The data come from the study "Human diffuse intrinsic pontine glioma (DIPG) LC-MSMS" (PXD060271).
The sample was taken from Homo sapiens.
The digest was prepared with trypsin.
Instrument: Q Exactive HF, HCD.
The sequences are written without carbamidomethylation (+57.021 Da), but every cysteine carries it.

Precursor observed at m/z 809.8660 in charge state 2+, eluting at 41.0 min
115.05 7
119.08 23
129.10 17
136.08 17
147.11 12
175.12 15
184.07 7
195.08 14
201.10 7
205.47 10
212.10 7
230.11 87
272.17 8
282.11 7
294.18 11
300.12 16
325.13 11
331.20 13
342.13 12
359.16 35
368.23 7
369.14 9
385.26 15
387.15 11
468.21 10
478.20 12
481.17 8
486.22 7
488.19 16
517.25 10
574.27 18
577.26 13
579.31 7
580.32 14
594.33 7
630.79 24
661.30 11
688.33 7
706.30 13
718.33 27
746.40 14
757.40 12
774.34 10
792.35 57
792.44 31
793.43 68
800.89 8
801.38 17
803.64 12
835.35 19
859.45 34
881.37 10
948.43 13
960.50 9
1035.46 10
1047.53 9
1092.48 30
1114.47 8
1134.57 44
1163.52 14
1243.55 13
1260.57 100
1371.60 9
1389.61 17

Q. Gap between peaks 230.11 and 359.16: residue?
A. Difference 129.05, in line with glutamate (E) (residue mass 129.04).

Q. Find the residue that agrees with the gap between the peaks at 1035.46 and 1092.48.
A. The gap amounts to 57.02; the matching residue is glycine (G) at residue mass 57.02.

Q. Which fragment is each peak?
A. 147.11 (y(1) +K); 577.26 (y(5)); 706.30 (y(6) +E); 835.35 (y(7) +E); 948.43 (y(8) +L); 1035.46 (y(9) +S); 1092.48 (y(10) +G); 1163.52 (y(11) +A); 1260.57 (y(12) +P); 630.79 (y(12)++); 1389.61 (y(13) +E); 230.11 (b(2) +TQ); 359.16 (b(3) +E); 129.10 (y(1)-H2O); 1243.55 (y(12)-NH3); 1371.60 (y(13)-H2O); 212.10 (b(2)-H2O); 342.13 (b(3)-NH3); 486.22 (internal LEEN)

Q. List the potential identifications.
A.
- TQEPAGSLEENNSDK: very high

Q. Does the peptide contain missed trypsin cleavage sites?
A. No site was missed.